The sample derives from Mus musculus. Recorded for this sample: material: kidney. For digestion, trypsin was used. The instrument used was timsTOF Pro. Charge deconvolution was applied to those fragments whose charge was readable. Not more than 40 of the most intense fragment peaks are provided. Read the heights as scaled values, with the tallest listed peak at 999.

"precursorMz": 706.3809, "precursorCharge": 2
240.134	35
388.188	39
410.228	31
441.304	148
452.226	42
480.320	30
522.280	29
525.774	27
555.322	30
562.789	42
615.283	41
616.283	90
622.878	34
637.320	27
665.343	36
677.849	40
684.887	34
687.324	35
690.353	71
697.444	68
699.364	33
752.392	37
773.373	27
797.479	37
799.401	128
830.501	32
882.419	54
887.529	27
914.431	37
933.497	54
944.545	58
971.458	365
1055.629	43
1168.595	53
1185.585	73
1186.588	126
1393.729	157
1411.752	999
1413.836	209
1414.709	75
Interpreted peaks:
452.226  y3
615.283  y4
799.401  y6
914.431  y7
971.458  y8
1185.585  y9
441.304  b3
797.479  b7
480.320  b4-H2O
1411.752  precursor
Best hit: LLK[hydroxyisobutyryl]GDLAYNYR
Probability correct: 90%
Could also be: none
Modified residues: hydroxyisobutyrylation on K3
Calculated mass: 1410.7507 Da
Precursor error: -2.5 ppm
Intensity explained: 53%
Cleavages seen: 6 of 10
Protein: Protein disulfide-isomerase TMX3 (Tmx3, Q8BXZ1)
Organism: Mus musculus
Precursor neutral mass: 1410.747 Da
Order taken from the database: L6-A7, N9-R11